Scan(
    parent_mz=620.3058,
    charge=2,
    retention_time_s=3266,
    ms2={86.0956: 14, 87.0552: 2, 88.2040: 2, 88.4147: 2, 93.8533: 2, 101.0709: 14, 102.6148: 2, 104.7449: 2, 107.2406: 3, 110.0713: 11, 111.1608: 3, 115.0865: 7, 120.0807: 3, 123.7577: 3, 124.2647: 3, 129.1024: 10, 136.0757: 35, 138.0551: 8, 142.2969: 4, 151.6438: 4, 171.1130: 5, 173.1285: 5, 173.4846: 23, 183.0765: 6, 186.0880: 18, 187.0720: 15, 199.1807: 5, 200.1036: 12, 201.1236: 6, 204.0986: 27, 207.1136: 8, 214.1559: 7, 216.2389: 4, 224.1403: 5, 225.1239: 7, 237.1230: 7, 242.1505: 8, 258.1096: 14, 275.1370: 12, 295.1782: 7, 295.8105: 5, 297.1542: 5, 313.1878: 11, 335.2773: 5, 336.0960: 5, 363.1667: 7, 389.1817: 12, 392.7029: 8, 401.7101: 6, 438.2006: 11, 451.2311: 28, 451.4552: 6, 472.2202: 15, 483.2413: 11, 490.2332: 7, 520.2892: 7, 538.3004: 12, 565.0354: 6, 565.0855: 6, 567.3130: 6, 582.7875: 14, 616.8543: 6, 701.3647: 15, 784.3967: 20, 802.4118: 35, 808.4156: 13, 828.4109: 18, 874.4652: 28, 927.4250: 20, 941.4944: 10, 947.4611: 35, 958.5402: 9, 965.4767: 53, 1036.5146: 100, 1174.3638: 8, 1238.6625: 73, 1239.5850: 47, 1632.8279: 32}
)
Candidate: QLAPQYTYAQG, very strong
Mods: none; Mass error: +3.1 ppm; Intensity explained: 52%; Species: Homo sapiens; Neutral mass: 1238.597 Da
Peak labels:
204.0986: y2
275.1370: y3
438.2006: y4
927.4250: y8
242.1505: b2
313.1878: b3
538.3004: b5
701.3647: b6
802.4118: b7
965.4767: b8
1036.5146: b9
186.0880: y2-H2O
187.0720: y2-NH3
258.1096: y3-NH3
224.1403: b2-H2O
225.1239: b2-NH3
295.1782: b3-H2O
520.2892: b5-H2O
784.3967: b7-H2O
947.4611: b8-H2O
101.0709: a1
214.1559: a2
200.1036: int AQ
297.1542: int APQ
363.1667: int YAQ
389.1817: int PQY
490.2332: int PQYT
86.0956: immonium L/I
136.0757: immonium Y

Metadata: The sample analysed here came from Homo sapiens. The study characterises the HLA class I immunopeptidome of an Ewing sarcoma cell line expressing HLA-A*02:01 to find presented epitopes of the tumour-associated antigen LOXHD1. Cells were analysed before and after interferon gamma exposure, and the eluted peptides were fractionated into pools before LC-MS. Sample details: run type: fraction series; strain: SK-N-MC expressing HLA-A*02:01; material: cells; health: Ewing sarcoma; treatment: untreated; extract: HLA class I peptides (bb7.2 immunoprecipitation); fraction: 3. The samples were not digested with a protease. MS instrument: Orbitrap Fusion.